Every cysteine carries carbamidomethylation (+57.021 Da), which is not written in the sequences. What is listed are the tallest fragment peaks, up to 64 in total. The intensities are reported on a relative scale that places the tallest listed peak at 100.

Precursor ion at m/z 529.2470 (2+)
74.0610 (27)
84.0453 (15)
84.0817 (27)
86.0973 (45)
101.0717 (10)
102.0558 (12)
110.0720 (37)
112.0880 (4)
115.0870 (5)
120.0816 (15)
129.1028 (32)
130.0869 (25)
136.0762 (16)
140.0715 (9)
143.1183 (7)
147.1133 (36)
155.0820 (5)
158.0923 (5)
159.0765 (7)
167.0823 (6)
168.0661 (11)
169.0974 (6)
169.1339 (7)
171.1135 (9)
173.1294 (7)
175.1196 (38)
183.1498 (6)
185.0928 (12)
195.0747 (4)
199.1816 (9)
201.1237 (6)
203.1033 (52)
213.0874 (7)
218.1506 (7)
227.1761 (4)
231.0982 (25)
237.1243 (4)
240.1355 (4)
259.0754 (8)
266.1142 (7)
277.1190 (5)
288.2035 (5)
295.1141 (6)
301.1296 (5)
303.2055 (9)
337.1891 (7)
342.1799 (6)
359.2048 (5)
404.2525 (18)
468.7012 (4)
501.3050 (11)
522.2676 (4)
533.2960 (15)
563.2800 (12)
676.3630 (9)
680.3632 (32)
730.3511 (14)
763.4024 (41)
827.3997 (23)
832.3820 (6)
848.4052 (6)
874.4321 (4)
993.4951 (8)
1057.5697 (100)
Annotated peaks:
| m/z | ion |
|---|---|
| 147.1133 | y1 +K |
| 303.2055 | y3 +GV |
| 404.2525 | y4 +T |
| 533.2960 | y5 +E |
| 680.3632 | y6 +F |
| 827.3997 | y7 +M(ox) |
| 231.0982 | b2 +TE |
| 129.1028 | y1-H2O |
| 130.0869 | y1-NH3 |
| 763.4024 | y7-CH4SO |
| 213.0874 | b2-H2O |
| 74.0610 | a1 |
| 203.1033 | a2 |
| 84.0453 | E-H2O immonium |
| 84.0817 | K-NH3 immonium |
| 102.0558 | E immonium |
| 120.0816 | F immonium |
Ranking: {"TEM(ox)FETGVK": 0.99}
PTMs: oxidation on M3; Share of listed intensity explained: 44%; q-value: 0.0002; Species: Streptomyces rimosus; Precursor neutral mass: 1056.479 Da; Stretches of unproven order: T1-E2, G7-V8

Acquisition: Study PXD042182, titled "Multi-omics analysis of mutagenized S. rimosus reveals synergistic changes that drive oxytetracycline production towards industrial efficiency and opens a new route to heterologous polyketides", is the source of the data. The sample analysed here came from Streptomyces rimosus subsp. rimosus. Experimental condition: material: cells. Proteolysis was carried out with trypsin. Acquired on Q Exactive HF. These are deconvoluted peaks, so an ion of higher charge, the precursor included, can appear at its 1+ m/z.